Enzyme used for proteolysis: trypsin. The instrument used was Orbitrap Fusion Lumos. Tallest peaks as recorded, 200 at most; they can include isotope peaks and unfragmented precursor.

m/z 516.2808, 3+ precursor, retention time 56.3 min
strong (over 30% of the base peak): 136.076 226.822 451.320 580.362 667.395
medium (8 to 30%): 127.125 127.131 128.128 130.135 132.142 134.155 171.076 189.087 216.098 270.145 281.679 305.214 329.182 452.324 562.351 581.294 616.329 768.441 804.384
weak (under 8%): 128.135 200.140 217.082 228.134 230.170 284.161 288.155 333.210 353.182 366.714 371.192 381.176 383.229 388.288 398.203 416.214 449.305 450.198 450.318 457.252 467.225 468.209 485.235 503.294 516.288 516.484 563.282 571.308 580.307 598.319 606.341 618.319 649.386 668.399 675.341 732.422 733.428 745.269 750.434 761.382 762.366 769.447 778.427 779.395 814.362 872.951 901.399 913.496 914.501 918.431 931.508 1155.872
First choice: TNLSSLYTSEK(tmtpro)
Confidence in the match: high, 99%
Close rivals: none
Chemical formula: C61[13C]7H112N14[15N]2O24
Precursor error: -0.3 ppm
Matched intensity: 72%
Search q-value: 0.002
Protein: Fimbrial protein pilA (pilA, Q6MNG6)
Measured neutral mass: 1545.821 Da
Order taken from the database: T1-N2, S5-L6
Explained peaks: 127.125 tag reporter; 127.131 tag reporter; 128.128 tag reporter; 128.135 tag reporter; 130.135 tag reporter; 132.142 tag reporter; 134.155 tag reporter; 136.076 Imm-Y; 171.076 internal-TS-H2O; 189.087 internal-TS; 200.140 internal-NL-CO; 216.098 b2; 217.082 internal-SE; 228.134 internal-NL; 270.145 internal-LSS-H2O; 281.679 y2-H2O 2+; 288.155 internal-LSS; 305.214 cleaved tag; 329.182 b3; 398.203 b4-H2O; 416.214 b4; 451.320 y1; 452.324 y1 iso1; 457.252 y5-H2O 2+; 485.235 b5-H2O; 562.351 y2-H2O; 580.362 y2; 598.319 b6-H2O; 616.329 b6; 649.386 y3-H2O; 667.395 y3; 668.399 y3 iso1; 750.434 y4-H2O; 761.382 b7-H2O; 762.366 b7-NH3; 768.441 y4; 769.447 y4 iso1; 779.395 b7; 913.496 y5-H2O; 914.501 y5-H2O iso1; 931.508 y5